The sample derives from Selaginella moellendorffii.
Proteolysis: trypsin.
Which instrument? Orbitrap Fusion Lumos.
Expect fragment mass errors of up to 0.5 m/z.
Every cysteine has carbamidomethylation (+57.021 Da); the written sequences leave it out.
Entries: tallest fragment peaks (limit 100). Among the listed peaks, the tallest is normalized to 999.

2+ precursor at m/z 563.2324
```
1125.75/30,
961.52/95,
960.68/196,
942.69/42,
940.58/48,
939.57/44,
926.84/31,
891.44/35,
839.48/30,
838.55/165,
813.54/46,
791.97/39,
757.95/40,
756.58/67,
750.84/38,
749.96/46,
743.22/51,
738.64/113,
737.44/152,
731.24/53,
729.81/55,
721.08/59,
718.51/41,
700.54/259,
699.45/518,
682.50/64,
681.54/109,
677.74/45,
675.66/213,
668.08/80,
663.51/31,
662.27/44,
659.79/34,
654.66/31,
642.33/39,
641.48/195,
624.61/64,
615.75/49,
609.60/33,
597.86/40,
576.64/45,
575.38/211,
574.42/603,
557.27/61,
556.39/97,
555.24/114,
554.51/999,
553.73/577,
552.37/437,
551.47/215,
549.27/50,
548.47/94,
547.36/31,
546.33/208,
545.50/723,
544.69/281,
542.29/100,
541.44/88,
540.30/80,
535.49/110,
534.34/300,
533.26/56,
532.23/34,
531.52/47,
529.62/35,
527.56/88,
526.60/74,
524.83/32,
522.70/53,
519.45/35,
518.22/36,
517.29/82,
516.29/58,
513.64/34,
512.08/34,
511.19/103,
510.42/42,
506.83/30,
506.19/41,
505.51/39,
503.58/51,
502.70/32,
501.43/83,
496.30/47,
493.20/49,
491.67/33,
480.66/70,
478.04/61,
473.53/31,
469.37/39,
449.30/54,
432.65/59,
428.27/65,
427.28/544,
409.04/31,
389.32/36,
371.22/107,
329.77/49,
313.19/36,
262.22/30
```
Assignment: DATTYFGGM[Oxidation]F
Probability: 99%
Next best: none found
Modified residues: oxidation on M9
Chemical formula: C51H68N10O17S
Theoretical neutral mass: 1124.4485 Da
Intensity explained: 42%
Backbone bonds with an ion: 7 of 9
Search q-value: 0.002
Measured neutral mass: 1124.450 Da
Order not fixed by the main ion series: D1-A2, M9-F10
Explained peaks: y_2 313.19; y_4 427.28; y_5 574.42; y_6 737.44; y_7 838.55; y_8 939.57; b_4 389.32; b_5 552.37; b_6 699.45; b_7 756.58; b_8 813.54; b_4-18 371.22; b_5-18 534.34; parent-18^2 554.51; y_4 iso1 428.27; b_5-18 iso1 535.49; y_5 iso1 575.38; b_6 iso1 700.54; y_7 iso1 839.48